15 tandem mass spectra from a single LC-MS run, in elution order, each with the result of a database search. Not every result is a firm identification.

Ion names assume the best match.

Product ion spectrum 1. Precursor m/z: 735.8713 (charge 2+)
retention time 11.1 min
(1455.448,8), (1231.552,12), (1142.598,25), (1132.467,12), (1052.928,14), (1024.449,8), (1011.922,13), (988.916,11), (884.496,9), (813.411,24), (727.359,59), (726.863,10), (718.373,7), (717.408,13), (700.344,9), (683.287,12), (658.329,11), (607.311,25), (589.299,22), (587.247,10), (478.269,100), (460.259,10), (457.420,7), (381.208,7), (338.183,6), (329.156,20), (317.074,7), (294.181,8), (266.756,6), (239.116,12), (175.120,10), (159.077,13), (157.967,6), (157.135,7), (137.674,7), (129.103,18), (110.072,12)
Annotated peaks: 175.120: y1; 658.329: y6; 884.496: y8; 329.156: b3; 587.247: b5; 813.411: b7; 726.863: precursor-H2O 2+; 727.359: precursor-NH3 2+
Proposed sequence: RGDEEIIPNGNTR
Estimated probability: 90%
Bond coverage: 4 of 12
Taxon: Acididesulfobacillus acetoxydans
Precursor neutral mass: 1469.728 Da

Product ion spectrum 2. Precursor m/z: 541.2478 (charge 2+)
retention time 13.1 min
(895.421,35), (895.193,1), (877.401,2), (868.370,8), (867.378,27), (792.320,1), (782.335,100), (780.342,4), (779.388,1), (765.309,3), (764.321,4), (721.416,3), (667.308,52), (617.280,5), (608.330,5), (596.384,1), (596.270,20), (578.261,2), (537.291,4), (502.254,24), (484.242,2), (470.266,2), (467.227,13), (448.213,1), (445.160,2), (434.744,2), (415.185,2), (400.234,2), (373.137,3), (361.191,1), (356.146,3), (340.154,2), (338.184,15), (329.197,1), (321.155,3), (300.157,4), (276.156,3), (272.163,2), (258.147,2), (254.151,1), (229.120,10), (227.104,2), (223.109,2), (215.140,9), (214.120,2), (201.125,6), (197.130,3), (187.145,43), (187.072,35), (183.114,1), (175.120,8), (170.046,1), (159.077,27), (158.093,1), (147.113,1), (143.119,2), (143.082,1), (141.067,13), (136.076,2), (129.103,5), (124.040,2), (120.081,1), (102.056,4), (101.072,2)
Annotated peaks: 175.120: y1; 338.184: y2; 467.227: y3; 596.270: y4; 667.308: y5; 782.335: y6; 895.421: y7; 448.213: y7 2+; 187.072: b2; 300.157: b3; 415.185: b4; 158.093: y1-NH3; 321.155: y2-NH3; 578.261: y4-H2O; 764.321: y6-H2O; 765.309: y6-NH3; 877.401: y7-H2O; 159.077: a2; 272.163: a3; 201.125: internal-ID-CO; 229.120: internal-ID; 445.160: internal-DAEE; 102.056: immonium E; 136.076: immonium Y
Proposed sequence: GEIDAEEYR
Estimated probability: 99%
Bond coverage: 7 of 8
Taxon: Acididesulfobacillus acetoxydans
Precursor neutral mass: 1080.481 Da
Likely interfering peptide: TLSYDPEEK, charge 2, m/z 541.26; its peaks: 147.113: y1; 215.140: b2; 276.156: y2; 502.254: y4; 617.280: y5; 780.342: y6; 867.378: y7

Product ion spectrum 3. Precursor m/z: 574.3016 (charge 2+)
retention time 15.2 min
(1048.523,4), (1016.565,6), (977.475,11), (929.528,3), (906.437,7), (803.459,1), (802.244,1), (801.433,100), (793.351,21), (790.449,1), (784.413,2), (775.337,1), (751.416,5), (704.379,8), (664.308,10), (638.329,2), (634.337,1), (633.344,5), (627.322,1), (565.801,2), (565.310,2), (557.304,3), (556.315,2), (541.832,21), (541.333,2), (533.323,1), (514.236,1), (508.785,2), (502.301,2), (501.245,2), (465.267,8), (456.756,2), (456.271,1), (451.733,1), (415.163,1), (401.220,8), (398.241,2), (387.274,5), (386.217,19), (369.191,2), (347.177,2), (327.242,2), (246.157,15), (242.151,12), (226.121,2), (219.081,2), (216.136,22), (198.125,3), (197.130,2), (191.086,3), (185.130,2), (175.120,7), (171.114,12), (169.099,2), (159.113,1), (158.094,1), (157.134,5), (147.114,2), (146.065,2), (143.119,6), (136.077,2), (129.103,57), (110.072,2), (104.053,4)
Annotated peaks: 175.120: y1; 387.274: y3; 502.301: y4; 633.344: y5; 704.379: y6; 801.433: y7; 401.220: y7 2+; 929.528: y8; 465.267: y8 2+; 1016.565: y9; 508.785: y9 2+; 219.081: b2; 347.177: b3; 158.094: y1-NH3; 784.413: y7-NH3; 456.756: y8-NH3 2+; 191.086: a2; 514.236: internal-PAMDV; 627.322: internal-PAMDVL; 104.053: immonium M
Proposed sequence: MSKPAMDVLR
Estimated probability: 90%
Bond coverage: 8 of 9
Taxon: Acididesulfobacillus acetoxydans
Precursor neutral mass: 1146.589 Da
Likely interfering peptide: VAAIEYDPNR, charge 2, m/z 574.29; its peaks: 171.114: b2; 242.151: b3; 386.217: y3; 501.245: y4; 664.308: y5; 793.351: y6; 906.437: y7; 977.475: y8

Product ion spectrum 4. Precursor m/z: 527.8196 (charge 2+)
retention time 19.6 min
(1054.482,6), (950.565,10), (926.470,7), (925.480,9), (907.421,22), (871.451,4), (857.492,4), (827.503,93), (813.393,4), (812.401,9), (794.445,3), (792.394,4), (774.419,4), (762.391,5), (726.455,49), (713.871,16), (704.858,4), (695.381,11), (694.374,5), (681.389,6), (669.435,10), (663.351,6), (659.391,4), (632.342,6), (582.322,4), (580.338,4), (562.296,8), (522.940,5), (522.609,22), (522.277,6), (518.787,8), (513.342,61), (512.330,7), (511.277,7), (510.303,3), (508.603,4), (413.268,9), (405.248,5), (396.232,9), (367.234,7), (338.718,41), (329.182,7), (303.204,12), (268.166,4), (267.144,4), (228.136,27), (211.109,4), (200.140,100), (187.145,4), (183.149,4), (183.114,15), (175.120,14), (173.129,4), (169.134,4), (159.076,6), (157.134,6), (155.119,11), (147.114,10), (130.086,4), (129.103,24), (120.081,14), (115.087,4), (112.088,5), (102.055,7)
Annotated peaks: 147.114: y1; 303.204: y3; 513.342: y5; 669.435: y7; 726.455: y8; 827.503: y9; 228.136: b2; 329.182: b3; 129.103: y1-H2O; 130.086: y1-NH3; 405.248: y9-H2O 2+; 211.109: b2-NH3; 200.140: a2; 159.076: internal-TG; 268.166: internal-PIG; 367.234: internal-GVPI
Proposed sequence: NLTGGVPIGVK
Estimated probability: 99%
Bond coverage: 6 of 10
Taxon: Acididesulfobacillus acetoxydans
Precursor neutral mass: 1053.625 Da

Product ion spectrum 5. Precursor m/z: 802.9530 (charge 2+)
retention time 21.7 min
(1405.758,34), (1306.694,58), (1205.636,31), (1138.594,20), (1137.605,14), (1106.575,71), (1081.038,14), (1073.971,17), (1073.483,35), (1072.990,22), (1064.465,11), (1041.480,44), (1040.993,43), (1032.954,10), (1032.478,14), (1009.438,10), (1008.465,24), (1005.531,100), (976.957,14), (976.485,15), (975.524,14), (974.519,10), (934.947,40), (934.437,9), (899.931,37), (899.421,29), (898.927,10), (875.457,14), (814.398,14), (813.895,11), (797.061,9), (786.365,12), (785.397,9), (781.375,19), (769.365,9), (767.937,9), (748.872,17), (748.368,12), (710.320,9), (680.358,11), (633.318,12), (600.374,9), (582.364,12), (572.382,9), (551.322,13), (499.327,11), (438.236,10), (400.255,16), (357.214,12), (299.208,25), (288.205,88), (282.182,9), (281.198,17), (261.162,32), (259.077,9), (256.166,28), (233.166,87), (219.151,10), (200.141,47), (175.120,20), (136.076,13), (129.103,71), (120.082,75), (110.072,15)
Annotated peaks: 438.236: y4; 551.322: y5; 680.358: y6; 1005.531: y9; 1106.575: y10; 1205.636: y11; 1306.694: y12; 1405.758: y13; 200.141: b2; 299.208: b3; 400.255: b4; 499.327: b5; 600.374: b6; 129.103: y1-H2O; 281.198: b3-H2O; 282.182: b3-NH3; 582.364: b6-H2O; 572.382: a6; 136.076: immonium Y
Proposed sequence: AKVTVTPEVELGAYK
Estimated probability: 99%
Bond coverage: 8 of 14
Taxon: Acididesulfobacillus acetoxydans
Precursor neutral mass: 1603.891 Da

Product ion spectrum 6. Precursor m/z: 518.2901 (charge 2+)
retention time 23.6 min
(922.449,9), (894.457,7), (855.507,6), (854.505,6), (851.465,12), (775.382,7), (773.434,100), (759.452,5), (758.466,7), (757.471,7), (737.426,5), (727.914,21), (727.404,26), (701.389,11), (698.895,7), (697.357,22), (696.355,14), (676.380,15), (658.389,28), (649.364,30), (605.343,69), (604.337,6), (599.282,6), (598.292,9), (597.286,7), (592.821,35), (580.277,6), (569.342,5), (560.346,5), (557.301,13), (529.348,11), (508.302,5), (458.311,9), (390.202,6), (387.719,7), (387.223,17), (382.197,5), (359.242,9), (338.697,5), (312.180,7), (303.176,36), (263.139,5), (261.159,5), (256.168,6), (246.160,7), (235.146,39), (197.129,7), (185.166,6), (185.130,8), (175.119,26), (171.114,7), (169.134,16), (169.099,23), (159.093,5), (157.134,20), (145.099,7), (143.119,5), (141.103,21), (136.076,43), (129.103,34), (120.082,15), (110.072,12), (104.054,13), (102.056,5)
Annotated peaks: 175.119: y1; 605.343: y5; 303.176: y5 2+; 676.380: y6; 338.697: y6 2+; 773.434: y7; 387.223: y7 2+; 263.139: b2; 235.146: a2; 120.082: immonium F; 136.076: immonium Y
Proposed sequence: VYPAPFSVR
Estimated probability: 95%
Bond coverage: 4 of 8
Taxon: Acididesulfobacillus acetoxydans
Precursor neutral mass: 1034.566 Da
Likely interfering peptide: MLHGSAVPVEAVLAR, charge 3, m/z 517.29; its peaks: 359.242: y3; 458.311: y4; 529.348: y5; 597.286: b6; 658.389: y6; 696.355: b7

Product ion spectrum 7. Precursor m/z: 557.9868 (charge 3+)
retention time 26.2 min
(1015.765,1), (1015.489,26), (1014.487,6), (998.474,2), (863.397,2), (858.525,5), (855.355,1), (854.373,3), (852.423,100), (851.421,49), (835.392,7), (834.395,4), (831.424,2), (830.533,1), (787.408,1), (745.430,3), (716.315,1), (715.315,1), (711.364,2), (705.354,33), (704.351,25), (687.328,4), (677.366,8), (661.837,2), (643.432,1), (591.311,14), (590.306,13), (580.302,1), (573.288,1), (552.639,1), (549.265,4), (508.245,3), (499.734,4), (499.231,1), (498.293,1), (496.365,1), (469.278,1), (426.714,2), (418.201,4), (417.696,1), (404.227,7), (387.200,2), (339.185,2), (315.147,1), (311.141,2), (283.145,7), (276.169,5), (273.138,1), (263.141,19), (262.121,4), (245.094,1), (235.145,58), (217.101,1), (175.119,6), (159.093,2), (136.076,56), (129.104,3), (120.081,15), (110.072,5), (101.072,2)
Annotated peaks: 175.119: y1; 580.302: y4; 677.366: y5; 339.185: y5 2+; 496.365: b4; 643.432: b5; 858.525: b7; 498.293: b8 2+; 830.533: a7; 101.072: immonium Q; 110.072: immonium H; 120.081: immonium F; 136.076: immonium Y
Proposed sequence: RLLLFSQHPEYLR
Estimated probability: 99%
Bond coverage: 6 of 12
Taxon: Acididesulfobacillus acetoxydans
Precursor neutral mass: 1670.939 Da
Likely interfering peptide: VYFNWQTR, charge 2, m/z 557.28; its peaks: 263.141: b2; 276.169: y2; 404.227: y3; 590.306: y4; 704.351: y5; 851.421: y6; 1014.487: y7

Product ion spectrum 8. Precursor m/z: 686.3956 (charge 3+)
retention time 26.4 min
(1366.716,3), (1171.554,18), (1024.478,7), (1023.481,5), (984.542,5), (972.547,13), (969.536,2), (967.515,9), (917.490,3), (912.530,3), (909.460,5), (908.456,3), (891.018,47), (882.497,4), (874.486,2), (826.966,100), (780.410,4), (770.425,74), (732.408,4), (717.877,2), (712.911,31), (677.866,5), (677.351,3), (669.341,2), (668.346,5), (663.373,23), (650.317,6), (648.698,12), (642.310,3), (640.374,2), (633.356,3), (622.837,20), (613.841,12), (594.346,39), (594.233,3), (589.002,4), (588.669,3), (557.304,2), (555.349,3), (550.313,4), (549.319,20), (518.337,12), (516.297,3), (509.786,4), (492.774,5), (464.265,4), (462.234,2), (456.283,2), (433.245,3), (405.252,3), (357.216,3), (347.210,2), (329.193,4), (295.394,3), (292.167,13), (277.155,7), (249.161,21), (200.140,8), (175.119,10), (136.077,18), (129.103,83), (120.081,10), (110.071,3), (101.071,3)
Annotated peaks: 175.119: y1; 516.297: y4; 984.542: y8; 492.774: y8 2+; 549.319: y9 2+; 613.841: y10 2+; 663.373: y11 2+; 712.911: y12 2+; 770.425: y13 2+; 826.966: y14 2+; 891.018: y15 2+; 594.346: y15 3+; 972.547: y16 2+; 648.698: y16 3+; 277.155: b2; 405.252: b3; 518.337: b4; 633.356: b5; 967.515: y8-NH3; 882.497: y15-NH3 2+; 249.161: a2; 292.167: internal-YK; 357.216: internal-KLD; 456.283: internal-KLDV; 136.077: immonium Y
Proposed sequence: IYKLDVVEIPTNRPMIR
Estimated probability: 99%
Bond coverage: 11 of 16
Taxon: Acididesulfobacillus acetoxydans
Precursor neutral mass: 2056.165 Da
Likely interfering peptide: AKFDETVDAAFR, charge 2, m/z 685.34; its peaks: 200.140: b2; 347.210: b3; 462.234: b4; 464.265: y4; 908.456: y8; 1023.481: y9

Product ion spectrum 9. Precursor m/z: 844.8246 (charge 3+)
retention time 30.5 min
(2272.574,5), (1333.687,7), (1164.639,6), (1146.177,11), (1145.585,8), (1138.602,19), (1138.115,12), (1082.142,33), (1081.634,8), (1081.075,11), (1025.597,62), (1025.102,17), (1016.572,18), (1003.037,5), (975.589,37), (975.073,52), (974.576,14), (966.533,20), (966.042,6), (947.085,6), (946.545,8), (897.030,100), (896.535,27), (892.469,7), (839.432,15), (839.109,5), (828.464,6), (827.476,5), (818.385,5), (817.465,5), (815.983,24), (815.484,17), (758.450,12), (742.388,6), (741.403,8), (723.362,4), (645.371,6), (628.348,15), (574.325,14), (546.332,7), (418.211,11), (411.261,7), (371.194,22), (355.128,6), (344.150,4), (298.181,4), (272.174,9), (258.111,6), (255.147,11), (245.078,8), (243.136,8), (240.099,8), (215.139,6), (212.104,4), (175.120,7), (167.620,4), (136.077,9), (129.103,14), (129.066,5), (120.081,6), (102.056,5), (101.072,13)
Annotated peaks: 175.120: y1; 896.535: y17 2+; 974.576: y19 2+; 1025.102: y20 2+; 1081.634: y21 2+; 243.136: b2; 371.194: b3; 741.403: b7; 966.042: y19-NH3 2+; 1016.572: y20-NH3 2+; 215.139: a2; 101.072: immonium Q; 102.056: immonium E
Proposed sequence: IEQLTGVPVTLVAVGPGREQTIVR
Estimated probability: 90%
Bond coverage: 6 of 23
Taxon: Acididesulfobacillus acetoxydans
Precursor neutral mass: 2531.452 Da

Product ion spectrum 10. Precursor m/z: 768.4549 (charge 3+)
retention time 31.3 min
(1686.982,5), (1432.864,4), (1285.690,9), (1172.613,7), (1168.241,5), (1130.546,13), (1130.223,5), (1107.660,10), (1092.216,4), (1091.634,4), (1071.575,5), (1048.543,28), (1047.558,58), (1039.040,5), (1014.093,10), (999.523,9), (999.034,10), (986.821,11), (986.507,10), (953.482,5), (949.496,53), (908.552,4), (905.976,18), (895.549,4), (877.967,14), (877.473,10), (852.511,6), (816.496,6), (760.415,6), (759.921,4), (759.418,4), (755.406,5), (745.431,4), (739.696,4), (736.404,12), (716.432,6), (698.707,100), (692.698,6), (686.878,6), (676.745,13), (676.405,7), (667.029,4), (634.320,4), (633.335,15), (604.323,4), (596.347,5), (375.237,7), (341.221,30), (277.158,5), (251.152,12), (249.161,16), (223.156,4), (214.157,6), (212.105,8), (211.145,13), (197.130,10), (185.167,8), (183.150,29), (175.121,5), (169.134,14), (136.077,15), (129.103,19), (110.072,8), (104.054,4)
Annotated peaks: 341.221: y3; 895.549: y9; 1107.660: y11; 716.432: y14 2+; 816.496: y16 2+; 908.552: y18 2+; 1014.093: y20 2+; 676.405: y20 3+; 277.158: b2; 759.418: b7; 129.103: y1-H2O; 249.161: a2; 136.077: immonium Y; 676.745: y20 3+ isotope
Proposed sequence: IYPNLASLPVKPDAVSVVVPPK
Estimated probability: 90%
Bond coverage: 8 of 21
Taxon: Acididesulfobacillus acetoxydans
Precursor neutral mass: 2302.343 Da

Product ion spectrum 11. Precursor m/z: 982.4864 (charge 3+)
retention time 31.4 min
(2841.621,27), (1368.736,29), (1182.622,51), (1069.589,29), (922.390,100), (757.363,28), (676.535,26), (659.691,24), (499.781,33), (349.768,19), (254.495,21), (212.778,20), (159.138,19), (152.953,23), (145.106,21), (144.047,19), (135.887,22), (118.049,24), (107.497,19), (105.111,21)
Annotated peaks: 922.390: y8; 499.781: b8 2+; 1069.589: b9; 1368.736: b12
Proposed sequence: QQRIPFDIALEGPNTETIAAM[Oxidation]EEAER
Estimated probability: 60%
Precursor neutral mass: 2944.437 Da

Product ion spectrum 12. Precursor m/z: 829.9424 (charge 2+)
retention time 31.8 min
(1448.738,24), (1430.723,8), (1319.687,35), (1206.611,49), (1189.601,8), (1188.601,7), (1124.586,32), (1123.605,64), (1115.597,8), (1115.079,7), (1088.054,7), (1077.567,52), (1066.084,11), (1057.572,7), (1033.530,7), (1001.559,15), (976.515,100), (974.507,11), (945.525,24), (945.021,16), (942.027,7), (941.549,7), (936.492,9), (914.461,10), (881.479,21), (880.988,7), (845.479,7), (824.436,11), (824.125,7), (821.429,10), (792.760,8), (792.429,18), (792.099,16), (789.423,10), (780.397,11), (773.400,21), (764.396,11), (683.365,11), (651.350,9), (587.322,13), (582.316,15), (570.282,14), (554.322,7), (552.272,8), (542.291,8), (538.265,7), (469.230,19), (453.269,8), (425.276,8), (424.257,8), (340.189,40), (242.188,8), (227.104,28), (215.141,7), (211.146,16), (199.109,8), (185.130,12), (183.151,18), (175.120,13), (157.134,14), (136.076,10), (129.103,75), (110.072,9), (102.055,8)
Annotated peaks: 175.120: y1; 538.265: y4; 651.350: y5; 780.397: y6; 976.515: y8; 1077.567: y9; 1206.611: y10; 1319.687: y11; 1448.738: y12; 773.400: y13 2+; 211.146: b2; 340.189: b3; 453.269: b4; 582.316: b5; 683.365: b6; 1188.601: y10-H2O; 1430.723: y12-H2O; 764.396: y13-H2O 2+; 183.151: a2; 425.276: a4; 554.322: a5; 821.429: precursor-NH3 2+; 199.109: internal-TP; 227.104: internal-PE; 469.230: internal-PELE; 570.282: internal-PELET; 102.055: immonium E; 136.076: immonium Y; 1189.601: y10-H2O isotope
Proposed sequence: LPELETPVELEYAR
Estimated probability: 99%
Bond coverage: 10 of 13
Taxon: Acididesulfobacillus acetoxydans
Precursor neutral mass: 1657.870 Da

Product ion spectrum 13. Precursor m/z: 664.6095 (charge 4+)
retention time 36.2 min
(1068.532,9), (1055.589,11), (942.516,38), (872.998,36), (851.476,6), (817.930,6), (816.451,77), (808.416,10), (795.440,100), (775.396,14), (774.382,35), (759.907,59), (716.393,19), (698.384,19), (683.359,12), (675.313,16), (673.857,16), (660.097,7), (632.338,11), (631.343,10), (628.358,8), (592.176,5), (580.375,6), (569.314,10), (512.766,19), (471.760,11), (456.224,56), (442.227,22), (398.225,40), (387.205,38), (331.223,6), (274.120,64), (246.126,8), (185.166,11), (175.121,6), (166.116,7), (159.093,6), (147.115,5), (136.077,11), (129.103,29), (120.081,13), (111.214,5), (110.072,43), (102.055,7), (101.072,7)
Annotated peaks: 175.121: y1; 331.223: y2; 166.116: y2 2+; 631.343: y11 2+; 716.393: y13 2+; 759.907: y14 2+; 816.451: y15 2+; 872.998: y16 2+; 1055.589: y19 2+; 675.313: b5; 774.382: b6; 456.224: b7 2+; 512.766: b8 2+; 569.314: b9 2+; 632.338: b11-H2O 2+; 102.055: a1; 660.097: precursor-H2O 4+; 110.072: immonium H; 120.081: immonium F; 136.077: immonium Y
Proposed sequence: ERYPEVHIISGLSNVSFGLPERR
Estimated probability: 90%
Bond coverage: 10 of 22
Taxon: Acididesulfobacillus acetoxydans
Precursor neutral mass: 2654.409 Da
Likely interfering peptide: SWIFPPEPSLR, charge 2, m/z 664.86; its peaks: 274.120: b2; 387.205: b3; 698.384: y6; 795.440: y7; 942.516: y8

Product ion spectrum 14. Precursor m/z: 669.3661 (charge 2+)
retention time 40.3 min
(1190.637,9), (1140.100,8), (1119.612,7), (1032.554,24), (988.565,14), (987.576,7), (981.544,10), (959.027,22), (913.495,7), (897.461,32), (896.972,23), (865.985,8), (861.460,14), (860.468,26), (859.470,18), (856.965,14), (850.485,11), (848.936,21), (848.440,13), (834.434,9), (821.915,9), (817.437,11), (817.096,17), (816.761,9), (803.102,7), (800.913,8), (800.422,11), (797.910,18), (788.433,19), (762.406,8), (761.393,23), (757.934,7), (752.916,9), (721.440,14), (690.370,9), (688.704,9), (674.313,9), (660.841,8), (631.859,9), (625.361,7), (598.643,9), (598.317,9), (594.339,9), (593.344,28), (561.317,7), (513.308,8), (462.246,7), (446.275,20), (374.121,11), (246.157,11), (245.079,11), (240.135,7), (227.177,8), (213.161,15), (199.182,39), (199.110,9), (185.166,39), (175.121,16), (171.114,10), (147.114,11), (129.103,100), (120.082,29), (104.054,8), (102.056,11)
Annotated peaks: 175.121: y1; 721.440: b7; 660.841: precursor-NH3 2+; 102.056: immonium E
Proposed sequence: TLALKGHTDEPR
Estimated probability: 60%
Precursor neutral mass: 1336.718 Da
Likely interfering peptide: IVPTFQEAMKVAEVTWR, charge 3, m/z 669.03; its peaks: 213.161: b2; 462.246: y3; 561.317: y4; 761.393: y6; 860.468: y7; 1190.637: y10

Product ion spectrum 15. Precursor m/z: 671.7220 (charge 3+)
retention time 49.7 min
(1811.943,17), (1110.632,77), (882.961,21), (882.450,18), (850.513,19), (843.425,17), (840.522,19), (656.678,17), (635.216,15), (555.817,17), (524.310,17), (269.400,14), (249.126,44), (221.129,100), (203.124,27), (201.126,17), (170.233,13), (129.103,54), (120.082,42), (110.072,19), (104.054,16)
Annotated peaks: 850.513: y7; 1110.632: y9; 555.817: y9 2+; 249.126: b2; 129.103: y1-H2O; 221.129: a2; 120.082: immonium F
Proposed sequence: TFLDVLTIPYAYILDKK
Estimated probability: 60%
Precursor neutral mass: 2012.144 Da

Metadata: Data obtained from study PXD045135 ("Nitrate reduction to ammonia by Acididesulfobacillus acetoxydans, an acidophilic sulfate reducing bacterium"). Organism of origin: Acididesulfobacillus acetoxydans. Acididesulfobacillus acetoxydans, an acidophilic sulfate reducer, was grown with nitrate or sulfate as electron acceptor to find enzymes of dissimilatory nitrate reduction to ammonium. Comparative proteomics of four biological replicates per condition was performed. Cells sonicated, proteins reduced, alkylated, captured by protein aggregation capture, trypsin digested, C8 cleanup; nanoLC EASY-nLC1000 C18 50 min gradient, Orbitrap Exploris 480 DDA, MaxQuant LFQ. Conditions of this sample: strain: DSM 29876; material: cells; medium: anoxic basal medium with glycerol and yeast extract; time: mid-exponential phase; treatment: nitrate as electron acceptor (20 mM nitrate). enzyme=trypsin. These are HCD spectra acquired on Orbitrap Exploris 480.